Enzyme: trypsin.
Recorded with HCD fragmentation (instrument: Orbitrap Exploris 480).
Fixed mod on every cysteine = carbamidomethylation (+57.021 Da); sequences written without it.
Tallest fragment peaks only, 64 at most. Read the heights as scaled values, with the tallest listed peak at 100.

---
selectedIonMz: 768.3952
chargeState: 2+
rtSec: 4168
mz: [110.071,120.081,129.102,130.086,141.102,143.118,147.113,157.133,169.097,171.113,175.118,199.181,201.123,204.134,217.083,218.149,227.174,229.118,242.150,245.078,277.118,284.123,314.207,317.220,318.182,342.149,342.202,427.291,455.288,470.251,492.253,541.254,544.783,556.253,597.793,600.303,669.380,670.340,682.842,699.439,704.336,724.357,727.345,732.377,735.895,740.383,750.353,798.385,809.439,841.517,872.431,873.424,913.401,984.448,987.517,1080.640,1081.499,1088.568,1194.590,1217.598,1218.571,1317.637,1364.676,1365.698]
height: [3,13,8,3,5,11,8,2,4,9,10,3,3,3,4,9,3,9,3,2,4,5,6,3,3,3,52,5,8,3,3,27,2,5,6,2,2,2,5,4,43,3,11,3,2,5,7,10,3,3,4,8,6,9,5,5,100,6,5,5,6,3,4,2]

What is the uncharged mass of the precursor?
The neutral mass is 1534.776 Da, from (m/z − 1.00728) × 2.

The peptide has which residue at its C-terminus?
Arginine, i.e. R.

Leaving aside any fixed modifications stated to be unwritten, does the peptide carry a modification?
Negative.

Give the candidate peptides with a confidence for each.
LDILPADAGAEGTHR, 0.85; or LDILPADAGADATHR, 0.10

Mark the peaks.
110.071 -> imm H | 141.102 -> internal PA-CO | 169.097 -> internal PA | 175.118 -> y_1+ | 199.181 -> internal IL-CO | 201.123 -> a_2+ | 227.174 -> internal IL | 229.118 -> b_2+ | 284.123 -> internal PAD | 314.207 -> a_3+ | 342.202 -> b_3+ | 427.291 -> a_4+ | 455.288 -> b_4+ | 470.251 -> y_4+ | 541.254 -> y_11++ | 597.793 -> y_12++ | 727.345 -> y_7+ | 798.385 -> y_8+ | 809.439 -> b_8+ | 913.401 -> y_9+ | 984.448 -> y_10+ | 1081.499 -> y_11+ | 1194.590 -> y_12+

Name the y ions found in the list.
y1, y4, y7, y8, y9, y10, y11 and y12.